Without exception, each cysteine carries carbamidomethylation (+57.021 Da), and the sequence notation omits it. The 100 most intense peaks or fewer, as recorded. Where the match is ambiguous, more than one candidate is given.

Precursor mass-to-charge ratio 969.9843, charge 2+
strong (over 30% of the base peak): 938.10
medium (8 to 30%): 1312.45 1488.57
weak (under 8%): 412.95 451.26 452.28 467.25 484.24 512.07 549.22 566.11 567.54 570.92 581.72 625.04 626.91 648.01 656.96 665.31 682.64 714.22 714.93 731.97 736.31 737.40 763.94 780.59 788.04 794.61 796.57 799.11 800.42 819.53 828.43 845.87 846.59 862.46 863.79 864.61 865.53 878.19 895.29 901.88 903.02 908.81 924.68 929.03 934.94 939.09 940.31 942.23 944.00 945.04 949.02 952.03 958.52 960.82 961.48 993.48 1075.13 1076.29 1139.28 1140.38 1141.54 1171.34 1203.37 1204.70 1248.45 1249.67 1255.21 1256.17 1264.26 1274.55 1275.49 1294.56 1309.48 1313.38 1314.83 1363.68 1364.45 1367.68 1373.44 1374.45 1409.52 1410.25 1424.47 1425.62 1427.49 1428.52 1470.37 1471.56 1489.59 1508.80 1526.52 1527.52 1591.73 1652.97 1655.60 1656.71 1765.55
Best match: ALVEVDGDM[Oxidation]EKAVDYLR, 99%
Mass error: +7.0 ppm | Matched intensity: 35% | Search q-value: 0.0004 | Observed mass: 1937.954 Da
Peak labels:
b(4) 412.95
y(3) 451.26
y(3) isotope 452.28
y(4) 566.11
y(11)^2 656.96
y(6) 736.31
y(6) isotope 737.40
y(13)^2 763.94
b(8) 799.11
y(14)^2 828.43
y(9) 1140.38
y(9) isotope 1141.54
b(12) 1274.55
b(12) isotope 1275.49
y(11) 1312.45
y(11) isotope 1313.38
b(13) 1373.44
b(13) isotope 1374.45
y(12) 1427.49
y(12) isotope 1428.52
b(14) 1488.57
b(14) isotope 1489.59
y(14) 1655.60
y(14) isotope 1656.71

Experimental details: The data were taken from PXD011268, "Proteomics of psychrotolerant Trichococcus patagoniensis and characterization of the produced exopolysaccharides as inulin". Material from Trichococcus patagoniensis was analysed. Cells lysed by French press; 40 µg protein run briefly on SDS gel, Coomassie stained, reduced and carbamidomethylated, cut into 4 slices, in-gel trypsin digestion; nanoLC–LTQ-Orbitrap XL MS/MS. The sample: strain: DSM 18806T; material: cells; treatment: growth at 30 °C; extract: French press lysate, in-gel tryptic digest; fraction: gel slice c. Proteins were cut into peptides with trypsin. Fragmented using CID. MS2 resolution: low (0.5 m/z tolerance).